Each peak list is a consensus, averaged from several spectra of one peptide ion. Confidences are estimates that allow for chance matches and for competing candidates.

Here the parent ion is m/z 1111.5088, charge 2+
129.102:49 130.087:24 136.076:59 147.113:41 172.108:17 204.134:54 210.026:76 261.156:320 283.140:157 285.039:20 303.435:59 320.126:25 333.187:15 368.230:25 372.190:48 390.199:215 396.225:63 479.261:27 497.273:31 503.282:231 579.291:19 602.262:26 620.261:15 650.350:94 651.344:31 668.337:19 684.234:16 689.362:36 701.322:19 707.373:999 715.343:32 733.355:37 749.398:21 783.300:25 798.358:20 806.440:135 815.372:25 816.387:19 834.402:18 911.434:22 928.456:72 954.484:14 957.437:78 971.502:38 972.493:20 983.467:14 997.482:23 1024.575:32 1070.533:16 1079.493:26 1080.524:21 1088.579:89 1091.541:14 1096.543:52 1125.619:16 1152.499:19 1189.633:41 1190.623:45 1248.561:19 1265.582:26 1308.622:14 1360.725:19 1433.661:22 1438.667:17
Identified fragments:
129.102: y1-H2O
130.087: y1-NH3
136.076: Y immonium
147.113: y1
204.134: y2
261.156: y3
283.140: internal-PGQ
320.126: b3-H2O
372.190: y4-H2O
390.199: y4
396.225: internal-PGQI
497.273: internal-PGQIT
503.282: y5
602.262: b6-H2O
650.350: y6
651.344: y6+i
689.362: y7-H2O
707.373: y7
715.343: b7-H2O
733.355: b7
806.440: y8
816.387: b8-H2O
834.402: b8
957.437: y9
1152.499: b11
1248.561: b12-NH3
1265.582: b12
Likeliest peptide: SSYPGQITGNM[Oxidation]IC[Trioxidation]VGFLEGGK (secure, 99%)
Chemical formula: C94H148N24O34S2
Calculated mass: 2221.0031 Da
Matched intensity: 73%
Cleavages seen: 12 of 20
Residues whose order the peaks leave open: S1-I7, G9-M11

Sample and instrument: Taxonomy: Escherichia coli. Ions fragmented via HCD.